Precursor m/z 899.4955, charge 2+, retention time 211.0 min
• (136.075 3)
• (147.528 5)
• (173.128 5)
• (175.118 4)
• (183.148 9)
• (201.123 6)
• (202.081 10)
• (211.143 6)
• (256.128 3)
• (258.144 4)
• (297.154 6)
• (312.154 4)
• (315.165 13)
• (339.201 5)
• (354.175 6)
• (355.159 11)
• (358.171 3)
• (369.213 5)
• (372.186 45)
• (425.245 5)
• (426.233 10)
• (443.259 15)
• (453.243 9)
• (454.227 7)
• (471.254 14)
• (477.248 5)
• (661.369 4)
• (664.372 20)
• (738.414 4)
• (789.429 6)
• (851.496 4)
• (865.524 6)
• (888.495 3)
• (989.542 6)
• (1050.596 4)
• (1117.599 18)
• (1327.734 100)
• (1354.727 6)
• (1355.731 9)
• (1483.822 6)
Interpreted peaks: internal SL-CO 173.128; internal PI-CO 183.148; internal SL 201.123; b2 202.081; internal PI 211.143; internal SLG 258.144; b3-H2O 297.154; b3 315.165; internal PIGA 339.201; b4-H2O 354.175; b4-NH3 355.159; b4 372.186; a5 443.259; b5-H2O 453.243; b5-NH3 454.227; b5 471.254; y4 477.248; y6 661.369; y13 2+ 664.372; b8 738.414; y7 789.429; y8 888.495; y9 989.542; y11 1117.599; y13 1327.734; y15 1483.822
Plausible peptides:
* NSLGVPIGATVQAIQAMK (99%)
Molecular formula: C78H136N22O24S
Error: -3.0 ppm
Share of listed intensity explained: 83%

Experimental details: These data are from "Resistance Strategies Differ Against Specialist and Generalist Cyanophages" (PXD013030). Conditions of this sample: organism: Synechococcus; treatment: cyanophage infection. Digestion of the proteins employed trypsin. Spectra were recorded on Q Exactive using HCD fragmentation.